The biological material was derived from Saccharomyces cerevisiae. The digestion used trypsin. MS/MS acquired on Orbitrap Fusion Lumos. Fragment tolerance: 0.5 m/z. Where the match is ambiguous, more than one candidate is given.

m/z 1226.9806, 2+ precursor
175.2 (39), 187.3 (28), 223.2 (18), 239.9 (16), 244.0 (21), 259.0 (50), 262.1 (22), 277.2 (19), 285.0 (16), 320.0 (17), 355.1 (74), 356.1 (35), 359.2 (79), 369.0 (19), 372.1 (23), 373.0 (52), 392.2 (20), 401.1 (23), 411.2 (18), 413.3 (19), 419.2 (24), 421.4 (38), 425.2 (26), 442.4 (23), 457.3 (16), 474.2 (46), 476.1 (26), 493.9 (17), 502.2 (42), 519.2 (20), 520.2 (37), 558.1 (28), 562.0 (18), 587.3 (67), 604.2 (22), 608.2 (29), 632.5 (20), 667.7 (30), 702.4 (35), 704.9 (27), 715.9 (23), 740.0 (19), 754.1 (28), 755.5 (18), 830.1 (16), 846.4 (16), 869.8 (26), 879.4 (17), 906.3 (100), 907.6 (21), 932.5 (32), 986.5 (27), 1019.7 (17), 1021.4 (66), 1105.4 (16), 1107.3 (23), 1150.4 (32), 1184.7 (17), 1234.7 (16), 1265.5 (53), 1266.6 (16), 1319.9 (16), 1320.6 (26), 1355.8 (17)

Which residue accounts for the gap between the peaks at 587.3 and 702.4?
The peaks are 115.1 apart, matching aspartate (D) with residue mass 115.0.

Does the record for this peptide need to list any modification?
Yes. Modification list: phosphorylation on S8.

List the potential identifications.
EENFEENS(+79.97)EDEDGFDLDALR
ID confidence: near certain

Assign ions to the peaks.
  906.3 y8
  359.2 y3
  355.1 b3-H2O
  587.3 y5
  1021.4 y9
  1265.5 y11
  373.0 b3
  259.0 b2
  474.2 y4
  502.2 b4-H2O
  175.2 y1
  520.2 b4
  702.4 y6
  1150.4 y10
  1266.6 y11 M+1
  457.3 y4-NH3

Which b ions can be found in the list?
b2, b3 and b4.